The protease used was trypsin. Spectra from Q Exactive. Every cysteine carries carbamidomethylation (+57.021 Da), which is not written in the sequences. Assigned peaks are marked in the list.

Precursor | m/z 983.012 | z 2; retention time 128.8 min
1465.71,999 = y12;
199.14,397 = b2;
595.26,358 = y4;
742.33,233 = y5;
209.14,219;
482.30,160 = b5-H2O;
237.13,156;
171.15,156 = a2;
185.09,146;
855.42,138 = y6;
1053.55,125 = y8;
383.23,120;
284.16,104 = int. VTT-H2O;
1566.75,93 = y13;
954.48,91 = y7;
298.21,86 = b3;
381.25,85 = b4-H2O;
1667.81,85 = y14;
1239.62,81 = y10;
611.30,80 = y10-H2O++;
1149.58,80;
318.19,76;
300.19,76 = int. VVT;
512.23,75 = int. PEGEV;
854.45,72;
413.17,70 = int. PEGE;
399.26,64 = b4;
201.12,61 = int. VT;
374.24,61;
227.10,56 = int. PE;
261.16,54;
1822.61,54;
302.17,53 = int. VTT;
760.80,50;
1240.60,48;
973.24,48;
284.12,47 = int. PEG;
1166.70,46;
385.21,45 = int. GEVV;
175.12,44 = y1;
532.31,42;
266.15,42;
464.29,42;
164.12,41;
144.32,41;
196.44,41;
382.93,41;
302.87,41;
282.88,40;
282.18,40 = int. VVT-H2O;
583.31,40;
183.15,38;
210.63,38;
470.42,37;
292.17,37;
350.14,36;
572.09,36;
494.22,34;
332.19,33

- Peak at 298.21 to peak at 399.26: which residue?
  Observed difference: 101.05. Matching residue: threonine (T). Residue mass: 101.05.

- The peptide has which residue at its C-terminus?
  The residue is arginine (R).

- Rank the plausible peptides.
  VVVTTPEGEVVLFPCYR
Confidence: 99%
Likely also present: HVVGFLGGSPSQVSEGKEPADFWSALGGK (3+, m/z 981.83): 237.13 -> b2, 261.16 -> y3, 374.24 -> y4, 532.31 -> y6, 854.45 -> b9